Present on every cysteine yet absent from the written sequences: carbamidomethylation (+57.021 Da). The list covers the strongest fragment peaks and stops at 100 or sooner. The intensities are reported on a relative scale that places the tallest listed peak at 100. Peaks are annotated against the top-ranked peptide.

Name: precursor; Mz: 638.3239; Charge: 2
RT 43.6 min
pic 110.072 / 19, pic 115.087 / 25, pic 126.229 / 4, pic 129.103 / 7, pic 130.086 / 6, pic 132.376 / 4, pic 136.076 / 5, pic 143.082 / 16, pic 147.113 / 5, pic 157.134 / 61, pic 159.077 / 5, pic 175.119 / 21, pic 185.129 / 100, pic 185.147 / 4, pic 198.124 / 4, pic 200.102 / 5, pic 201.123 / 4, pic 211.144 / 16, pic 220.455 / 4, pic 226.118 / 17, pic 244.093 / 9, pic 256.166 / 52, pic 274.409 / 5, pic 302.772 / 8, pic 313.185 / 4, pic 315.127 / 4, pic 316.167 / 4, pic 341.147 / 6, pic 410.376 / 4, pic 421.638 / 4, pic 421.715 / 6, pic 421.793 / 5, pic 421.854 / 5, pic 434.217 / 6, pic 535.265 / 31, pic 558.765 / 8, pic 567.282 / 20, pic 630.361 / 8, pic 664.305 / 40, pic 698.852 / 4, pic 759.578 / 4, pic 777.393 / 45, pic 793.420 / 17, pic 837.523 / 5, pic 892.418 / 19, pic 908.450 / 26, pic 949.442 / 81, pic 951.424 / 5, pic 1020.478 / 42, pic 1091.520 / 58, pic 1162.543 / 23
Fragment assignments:
  175.119 y1 +R
  434.217 y3 +MQ
  535.265 y4 +T
  664.305 y5 +E
  777.393 y6 +L
  892.418 y7 +D
  949.442 y8 +G
  1020.478 y9 +A
  1091.520 y10 +A
  1162.543 y11 +A
  185.129 b2 +IA
  256.166 b3 +A
  157.134 a2
  115.087 internal AA-CO
  143.082 internal AA
  200.102 internal AAG
  244.093 internal AGD
Candidates, best first:
1) IAAAGDLETMQR	0.99
Modified residues: none; Formula: C52H90N16O19S; Precursor mass error: +3.4 ppm; Cleavages seen: 10 of 11; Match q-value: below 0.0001; From protein: Leucine-rich PPR motif-containing protein, mitochondrial (bsf, Q9VJ86); Residues: 1147-1158; Species: Drosophila melanogaster; Order not shown by the fragments: M10-Q11

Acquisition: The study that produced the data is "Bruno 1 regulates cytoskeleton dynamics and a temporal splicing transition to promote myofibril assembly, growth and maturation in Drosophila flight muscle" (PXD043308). Species of origin: Drosophila melanogaster. The sample: material: flight muscle. Digestion: trypsin. The instrument in this experiment was Q Exactive HF; ions were fragmented by HCD.